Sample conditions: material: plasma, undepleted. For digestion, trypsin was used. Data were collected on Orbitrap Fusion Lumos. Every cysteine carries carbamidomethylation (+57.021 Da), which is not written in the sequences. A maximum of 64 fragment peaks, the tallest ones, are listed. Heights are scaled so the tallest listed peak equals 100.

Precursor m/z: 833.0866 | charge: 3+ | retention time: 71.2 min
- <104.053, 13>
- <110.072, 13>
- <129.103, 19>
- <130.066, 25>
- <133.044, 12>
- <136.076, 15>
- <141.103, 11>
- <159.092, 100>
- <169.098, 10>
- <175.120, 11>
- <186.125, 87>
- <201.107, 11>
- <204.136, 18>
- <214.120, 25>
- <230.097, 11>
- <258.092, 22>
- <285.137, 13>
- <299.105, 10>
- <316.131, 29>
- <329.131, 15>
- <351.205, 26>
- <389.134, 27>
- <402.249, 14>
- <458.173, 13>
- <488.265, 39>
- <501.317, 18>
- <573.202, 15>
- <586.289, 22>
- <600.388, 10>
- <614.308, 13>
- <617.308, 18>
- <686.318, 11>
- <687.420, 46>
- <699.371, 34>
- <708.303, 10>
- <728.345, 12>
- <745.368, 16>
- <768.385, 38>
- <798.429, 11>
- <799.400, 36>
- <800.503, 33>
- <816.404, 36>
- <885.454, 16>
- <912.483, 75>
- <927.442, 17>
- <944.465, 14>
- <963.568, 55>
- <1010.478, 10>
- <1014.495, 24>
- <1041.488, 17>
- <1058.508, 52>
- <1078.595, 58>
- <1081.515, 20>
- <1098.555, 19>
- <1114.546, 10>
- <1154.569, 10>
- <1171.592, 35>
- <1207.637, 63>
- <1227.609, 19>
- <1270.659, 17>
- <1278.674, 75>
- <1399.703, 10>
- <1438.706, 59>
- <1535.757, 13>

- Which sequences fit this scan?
  NVGGKDDLIWEVLNQAQEHFGK
Assignment confidence: 99%
Not ruled out: none in contention

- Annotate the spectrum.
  {"imm. H": 110.072, "y1-H2O": 129.103, "imm. W": 159.092, "a2": 186.125, "y2": 204.136, "b2": 214.120, "internal-HF": 285.137, "internal-WE": 316.131, "y3": 351.205, "y4": 488.265, "b11 2+": 614.308, "y5": 617.308, "b7": 686.318, "y6-NH3": 728.345, "y6": 745.368, "b8": 799.400, "y7": 816.404, "b9": 912.483, "y8-NH3": 927.442, "y8": 944.465, "y9-NH3": 1041.488, "y9": 1058.508, "b10": 1098.555, "y10-NH3": 1154.569, "y10": 1171.592, "b11": 1227.609, "y11": 1270.659, "y12": 1399.703}
Likely also present: MPCAEDYLSVVLNR/2 at m/z 833.90, with y1 175.120, b3 389.134, y3 402.249, y4 501.317, y5 600.388, y6 687.420, y7 800.503, y8 963.568, y9 1078.595, y10 1207.637, y11 1278.674, y12 1438.706, y13 1535.757